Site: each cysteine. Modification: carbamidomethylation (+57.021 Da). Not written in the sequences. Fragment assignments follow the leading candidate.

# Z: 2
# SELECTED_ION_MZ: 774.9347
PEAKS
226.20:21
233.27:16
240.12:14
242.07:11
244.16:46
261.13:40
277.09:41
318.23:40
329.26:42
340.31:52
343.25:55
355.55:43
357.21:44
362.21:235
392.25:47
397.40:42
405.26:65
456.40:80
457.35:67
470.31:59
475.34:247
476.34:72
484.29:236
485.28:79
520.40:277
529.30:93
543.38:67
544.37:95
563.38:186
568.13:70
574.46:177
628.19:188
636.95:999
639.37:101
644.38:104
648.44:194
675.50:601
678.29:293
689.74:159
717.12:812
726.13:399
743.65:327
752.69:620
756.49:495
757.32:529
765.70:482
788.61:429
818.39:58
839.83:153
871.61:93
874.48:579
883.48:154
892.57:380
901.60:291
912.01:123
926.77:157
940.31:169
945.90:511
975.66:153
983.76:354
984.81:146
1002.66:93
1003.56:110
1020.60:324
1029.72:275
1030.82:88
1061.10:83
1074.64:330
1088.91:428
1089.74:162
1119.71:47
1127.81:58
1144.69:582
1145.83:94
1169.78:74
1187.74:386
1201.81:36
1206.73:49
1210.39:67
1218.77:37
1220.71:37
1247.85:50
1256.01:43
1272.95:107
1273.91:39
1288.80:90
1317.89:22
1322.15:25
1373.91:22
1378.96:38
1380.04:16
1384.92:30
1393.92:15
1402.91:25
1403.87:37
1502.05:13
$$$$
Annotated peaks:
y2 261.13
y3 362.21
y4 475.34
y5 574.46
y6 675.50
y7 788.61
y8 901.60
y9 1029.72
y10 1144.69
y11 1272.95
y11++ 636.95
b2 277.09
b3 405.26
b4 520.40
b5 648.44
b7 874.48
b8 975.66
b9 1074.64
b10 1187.74
b11 1288.80
b12 1402.91
y2-NH3 244.16
y6-H2O++ 329.26
b10-H2O 1169.78
precursor-H2O++ 765.70
y4 isotope 476.34
y9 isotope 1030.82
y10 isotope 1145.83
y11 isotope 1273.91
What it could be:
1. FEKDQLITVITNK, probability 99%
Mods: none
Precursor mass error: -0.7 ppm
Explained intensity: 42%
Bond coverage: 11 of 12
Residues the ladder does not order: F1-E2

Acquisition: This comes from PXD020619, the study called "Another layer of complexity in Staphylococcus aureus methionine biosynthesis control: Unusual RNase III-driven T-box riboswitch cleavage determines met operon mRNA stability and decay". Species sampled: Staphylococcus aureus subsp. aureus str. Newman. Experimental condition: strain: Newman; material: cells; medium: chemically defined medium without methionine; treatment: methionine addition after methionine deprivation; dose: 10 mM methionine. Protease used: trypsin. The fragment scans are low resolution (about ±0.5 m/z).